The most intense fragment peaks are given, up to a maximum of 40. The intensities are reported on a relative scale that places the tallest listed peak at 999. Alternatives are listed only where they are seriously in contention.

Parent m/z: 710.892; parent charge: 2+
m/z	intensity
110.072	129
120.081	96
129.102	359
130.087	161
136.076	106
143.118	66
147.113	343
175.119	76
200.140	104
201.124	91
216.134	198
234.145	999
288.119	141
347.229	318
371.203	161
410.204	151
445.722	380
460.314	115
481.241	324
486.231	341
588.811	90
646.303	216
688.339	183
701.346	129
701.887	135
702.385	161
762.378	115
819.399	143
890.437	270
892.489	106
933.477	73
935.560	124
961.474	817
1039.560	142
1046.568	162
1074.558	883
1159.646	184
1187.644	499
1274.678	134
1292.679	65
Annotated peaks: 129.102 -> y1-H2O+, 130.087 -> y1-NH3+, 136.076 -> immonium Y, 147.113 -> y1+, 201.124 -> internal IS, 216.134 -> y2-H2O+, 234.145 -> y2+, 347.229 -> y3+, 371.203 -> b3+, 410.204 -> b7++, 445.722 -> b8++, 460.314 -> y4+, 481.241 -> b9++, 486.231 -> b4+, 701.887 -> precursor-H2O++, 702.385 -> precursor-NH3++, 762.378 -> b6+, 819.399 -> b7+, 890.437 -> b8+, 933.477 -> a9+, 935.560 -> y9+, 961.474 -> b9+, 1046.568 -> a10+, 1074.558 -> b10+, 1159.646 -> a11+, 1187.644 -> b11+, 1274.678 -> b12+
Top candidate: RVDDYIGAALISK, probability 99%
Chemical formula: C63H105N17O20
Calculated monoisotopic mass: 1419.7722 Da
Explained intensity: 83%
Order taken from the database: R1-D3, Y5-I6

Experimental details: Organism(s): Methylocystis hydrogenophila. Recorded for this sample: strain: SC2; material: cells. Proteins were proteolysed with trypsin. The experiment used Q Exactive as its mass spectrometer.